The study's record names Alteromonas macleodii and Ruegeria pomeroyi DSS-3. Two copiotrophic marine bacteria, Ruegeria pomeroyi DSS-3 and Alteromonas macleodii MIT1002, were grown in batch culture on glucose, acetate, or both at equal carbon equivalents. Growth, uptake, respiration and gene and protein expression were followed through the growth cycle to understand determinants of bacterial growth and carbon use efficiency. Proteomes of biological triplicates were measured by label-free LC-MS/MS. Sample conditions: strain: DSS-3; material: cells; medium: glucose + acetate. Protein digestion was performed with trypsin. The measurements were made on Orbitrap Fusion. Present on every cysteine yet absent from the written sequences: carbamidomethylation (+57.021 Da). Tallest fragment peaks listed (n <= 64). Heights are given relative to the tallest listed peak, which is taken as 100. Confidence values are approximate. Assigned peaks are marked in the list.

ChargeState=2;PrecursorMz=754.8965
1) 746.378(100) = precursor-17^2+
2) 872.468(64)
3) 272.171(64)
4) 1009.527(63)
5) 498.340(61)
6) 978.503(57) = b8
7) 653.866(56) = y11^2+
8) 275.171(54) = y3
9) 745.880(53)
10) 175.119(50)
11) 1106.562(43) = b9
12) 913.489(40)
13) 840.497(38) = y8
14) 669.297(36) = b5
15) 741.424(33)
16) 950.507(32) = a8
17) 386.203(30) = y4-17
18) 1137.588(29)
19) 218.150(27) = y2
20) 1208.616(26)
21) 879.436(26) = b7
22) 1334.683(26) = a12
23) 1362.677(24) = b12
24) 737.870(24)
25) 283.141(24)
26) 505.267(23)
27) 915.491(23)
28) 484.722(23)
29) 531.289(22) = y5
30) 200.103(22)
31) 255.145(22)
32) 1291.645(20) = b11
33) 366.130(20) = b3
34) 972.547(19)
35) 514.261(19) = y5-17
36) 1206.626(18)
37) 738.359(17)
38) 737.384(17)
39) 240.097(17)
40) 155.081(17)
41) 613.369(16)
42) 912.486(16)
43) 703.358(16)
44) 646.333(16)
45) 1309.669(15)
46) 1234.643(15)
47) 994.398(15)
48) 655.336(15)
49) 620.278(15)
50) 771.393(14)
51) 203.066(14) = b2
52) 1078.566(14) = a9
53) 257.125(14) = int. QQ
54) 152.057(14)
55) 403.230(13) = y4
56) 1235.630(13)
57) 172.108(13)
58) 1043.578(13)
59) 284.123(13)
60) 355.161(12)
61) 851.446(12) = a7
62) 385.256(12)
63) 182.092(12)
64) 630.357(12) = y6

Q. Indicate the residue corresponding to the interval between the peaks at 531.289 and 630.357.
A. It works out to 99.068, which fits valine (V) (residue mass 99.068).

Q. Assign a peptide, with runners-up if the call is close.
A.
1. SDYFRPLVQQGAK [firm]

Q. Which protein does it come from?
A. Dihydropteroate synthase (folP, A0A850LLY5, Ruegeria pomeroyi), residues 2 to 14.

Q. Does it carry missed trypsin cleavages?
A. No missed sites.

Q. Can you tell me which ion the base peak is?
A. m/z 746.378: precursor-17^2+, the whole peptide after loss of ammonia.

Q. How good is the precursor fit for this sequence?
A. m/z calculated: 754.8964. Resulting error: +0.1 ppm.